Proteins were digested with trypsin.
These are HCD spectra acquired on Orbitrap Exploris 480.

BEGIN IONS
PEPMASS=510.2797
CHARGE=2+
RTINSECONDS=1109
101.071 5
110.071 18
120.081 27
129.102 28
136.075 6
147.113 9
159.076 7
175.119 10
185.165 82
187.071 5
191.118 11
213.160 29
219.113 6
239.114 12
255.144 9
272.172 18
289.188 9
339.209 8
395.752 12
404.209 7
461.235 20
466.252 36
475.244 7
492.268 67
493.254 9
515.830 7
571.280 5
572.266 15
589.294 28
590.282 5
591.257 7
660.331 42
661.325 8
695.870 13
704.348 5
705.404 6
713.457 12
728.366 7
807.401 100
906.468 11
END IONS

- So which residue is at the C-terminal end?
  The residue is lysine (K).

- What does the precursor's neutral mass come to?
  Using (m/z − 1.00728) × 2, the mass is 1018.545 Da.

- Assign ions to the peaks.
  147.11 = y1 | 289.19 = y3 | 461.24 = y5 | 589.29 = y6 | 660.33 = y7 | 807.40 = y8 | 906.47 = y9 | 213.16 = b2 | 129.10 = y1-H2O | 571.28 = y6-H2O | 572.27 = y6-NH3 | 185.17 = a2 | 159.08 = int(DA-CO) | 187.07 = int(DA) | 191.12 = int(FA-CO) | 219.11 = int(FA) | 101.07 = imm. Q | 120.08 = imm. F

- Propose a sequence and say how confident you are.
  LVFAQGDAAK, probability 99%